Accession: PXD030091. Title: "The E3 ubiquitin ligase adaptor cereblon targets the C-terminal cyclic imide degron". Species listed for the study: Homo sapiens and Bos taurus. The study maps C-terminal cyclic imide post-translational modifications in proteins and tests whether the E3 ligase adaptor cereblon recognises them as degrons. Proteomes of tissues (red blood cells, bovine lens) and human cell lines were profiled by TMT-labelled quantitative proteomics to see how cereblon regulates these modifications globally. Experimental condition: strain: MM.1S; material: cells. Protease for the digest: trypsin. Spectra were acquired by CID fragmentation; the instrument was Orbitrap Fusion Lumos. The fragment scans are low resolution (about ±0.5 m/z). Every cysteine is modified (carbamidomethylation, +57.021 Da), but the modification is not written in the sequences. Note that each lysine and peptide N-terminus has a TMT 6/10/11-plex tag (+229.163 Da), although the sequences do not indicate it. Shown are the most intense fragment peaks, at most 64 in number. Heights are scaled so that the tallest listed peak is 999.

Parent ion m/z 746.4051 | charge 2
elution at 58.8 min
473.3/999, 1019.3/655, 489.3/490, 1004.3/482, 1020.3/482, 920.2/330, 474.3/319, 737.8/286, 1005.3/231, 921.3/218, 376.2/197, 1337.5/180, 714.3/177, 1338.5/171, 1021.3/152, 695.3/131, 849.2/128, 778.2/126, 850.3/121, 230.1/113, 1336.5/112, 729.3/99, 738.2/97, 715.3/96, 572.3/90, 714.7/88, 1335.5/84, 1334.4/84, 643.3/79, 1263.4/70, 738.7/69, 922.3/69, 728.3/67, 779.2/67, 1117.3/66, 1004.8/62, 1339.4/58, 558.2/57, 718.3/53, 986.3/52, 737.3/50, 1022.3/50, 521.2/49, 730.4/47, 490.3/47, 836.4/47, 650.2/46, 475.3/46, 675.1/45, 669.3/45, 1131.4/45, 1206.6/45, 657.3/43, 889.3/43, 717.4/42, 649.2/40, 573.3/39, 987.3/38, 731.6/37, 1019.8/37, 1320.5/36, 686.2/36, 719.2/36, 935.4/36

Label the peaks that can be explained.
y2+ = 473.3 | b7+ = 1019.3 | b6+ = 920.2 | y2+ isotope = 474.3 | b6+ isotope = 921.3 | y1+ = 376.2 | y5+ = 714.3 | b5+ = 849.2 | b4+ = 778.2 | prec-NH3++ = 738.2 | y3+ = 572.3 | y4+ = 643.3 | b4+ isotope = 779.2 | prec-H2O++ = 737.3 | b2+ = 521.2 | y8+ = 1131.4 | b3+ = 649.2 | y3+ isotope = 573.3

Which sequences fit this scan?
MCQEAAVPK (very strong, 99%)